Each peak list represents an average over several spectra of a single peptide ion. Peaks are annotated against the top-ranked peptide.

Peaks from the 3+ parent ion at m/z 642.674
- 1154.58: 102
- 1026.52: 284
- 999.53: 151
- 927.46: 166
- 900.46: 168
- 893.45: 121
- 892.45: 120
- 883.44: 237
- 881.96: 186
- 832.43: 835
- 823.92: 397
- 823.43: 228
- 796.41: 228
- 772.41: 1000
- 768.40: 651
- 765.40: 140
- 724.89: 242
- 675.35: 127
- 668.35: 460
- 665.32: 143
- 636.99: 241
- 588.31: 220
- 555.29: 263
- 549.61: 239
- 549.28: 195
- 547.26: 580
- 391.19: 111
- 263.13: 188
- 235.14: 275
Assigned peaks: {"235.14": "a2", "263.13": "b2", "391.19": "b3", "547.26": "y5", "555.29": "y15³⁺", "588.31": "y16³⁺", "636.99": "precursor-NH3³⁺", "668.35": "y12²⁺", "675.35": "y6", "724.89": "y13²⁺", "768.40": "y14²⁺", "772.41": "y7", "796.41": "b14²⁺", "823.43": "y15-H2O²⁺", "823.92": "y15-NH3²⁺", "832.43": "y15²⁺", "881.96": "y16²⁺", "883.44": "y8-NH3", "900.46": "y8", "927.46": "b8", "999.53": "y9", "1026.52": "b9", "1154.58": "b10"}
Top hit: YVQSLHQAVQPKPDSTK
ID confidence: confident
Could also be: none
PTMs: none
Backbone bonds with an ion: 11 of 16
Stretches of unproven order: H6-A8, P13-D14, S15-K17

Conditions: Sample: Zea mays. Fragmentation | CID.